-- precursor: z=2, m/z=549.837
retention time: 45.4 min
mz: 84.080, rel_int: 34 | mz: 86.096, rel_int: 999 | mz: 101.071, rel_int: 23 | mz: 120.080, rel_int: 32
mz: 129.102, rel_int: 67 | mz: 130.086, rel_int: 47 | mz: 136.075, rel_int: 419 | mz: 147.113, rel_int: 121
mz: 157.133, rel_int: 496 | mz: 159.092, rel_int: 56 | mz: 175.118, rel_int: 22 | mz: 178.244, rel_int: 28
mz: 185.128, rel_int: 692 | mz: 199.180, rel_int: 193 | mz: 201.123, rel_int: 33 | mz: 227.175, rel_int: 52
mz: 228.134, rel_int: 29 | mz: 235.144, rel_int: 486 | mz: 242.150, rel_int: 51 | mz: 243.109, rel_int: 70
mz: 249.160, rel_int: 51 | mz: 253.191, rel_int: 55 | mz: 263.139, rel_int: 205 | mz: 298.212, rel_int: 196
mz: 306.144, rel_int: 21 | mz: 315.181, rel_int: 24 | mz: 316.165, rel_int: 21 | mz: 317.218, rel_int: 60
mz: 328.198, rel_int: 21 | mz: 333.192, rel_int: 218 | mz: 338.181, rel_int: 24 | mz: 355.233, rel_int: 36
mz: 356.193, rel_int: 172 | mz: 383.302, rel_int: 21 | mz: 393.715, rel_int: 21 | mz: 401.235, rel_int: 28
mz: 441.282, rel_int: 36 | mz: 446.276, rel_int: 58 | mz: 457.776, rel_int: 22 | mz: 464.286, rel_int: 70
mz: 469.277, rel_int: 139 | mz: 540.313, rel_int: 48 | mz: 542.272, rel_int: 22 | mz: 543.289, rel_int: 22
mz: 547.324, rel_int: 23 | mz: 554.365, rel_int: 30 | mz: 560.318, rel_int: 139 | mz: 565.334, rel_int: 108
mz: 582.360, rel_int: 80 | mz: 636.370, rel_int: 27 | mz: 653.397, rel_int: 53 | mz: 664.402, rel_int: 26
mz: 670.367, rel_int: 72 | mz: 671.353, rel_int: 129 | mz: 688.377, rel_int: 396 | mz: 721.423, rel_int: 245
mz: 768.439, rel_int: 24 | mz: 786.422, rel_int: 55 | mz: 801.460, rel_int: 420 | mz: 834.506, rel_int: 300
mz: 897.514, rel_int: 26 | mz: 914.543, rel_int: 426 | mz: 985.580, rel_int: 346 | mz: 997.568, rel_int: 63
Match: IALIQNIWK
ID confidence: 99%
PTMs: none
Formula: C53H87N13O12
Calculated mass: 1097.6597 Da
Share of listed intensity explained: 69%
Backbone bonds with an ion: 8 of 8
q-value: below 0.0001
Neutral mass: 1097.659 Da
Residues whose order the peaks leave open: none
What each peak is: imm K-NH3 at 84.080, imm L/I at 86.096, imm Q at 101.071, y1-H2O at 129.102, y1-NH3 at 130.086, y1 at 147.113, a2 at 157.133, imm W at 159.092, b2 at 185.128, internal LI-CO at 199.180, internal LI at 227.175, internal NI at 228.134, internal IQ at 242.150, internal QN at 243.109, b3 at 298.212, y2-H2O at 315.181, y2-NH3 at 316.165, y2 at 333.192, internal LIQ at 355.233, internal IQN at 356.193, y6 2+ at 401.235, y3 at 446.276, y7 2+ at 457.776, internal LIQN at 469.277, internal QNIW at 542.272, y4-NH3 at 543.289, y4 at 560.318, b6-NH3 at 636.370, b6 at 653.397, y5-NH3 at 671.353, y5 at 688.377, y6 at 801.460, y7-NH3 at 897.514, y7 at 914.543, y8 at 985.580
Further peaks fit a co-eluting peptide: VYLGVTFGLK [z=2] - b2 at 263.139, y3 at 317.218, y4 at 464.286, y5 at 565.334, y6 at 664.402, y7 at 721.423, y8 at 834.506, y9 at 997.568

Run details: The sample was obtained from Prevotella intermedia ATCC 25611 = DSM 20706. Sample conditions: strain: ATCC 25611; medium: brain-heart infusion and tryptic soy broth with hemin, vitamin K and cysteine; time: 24 h growth. Proteins were proteolysed with trypsin. The experiment used Orbitrap Fusion Lumos as its mass spectrometer.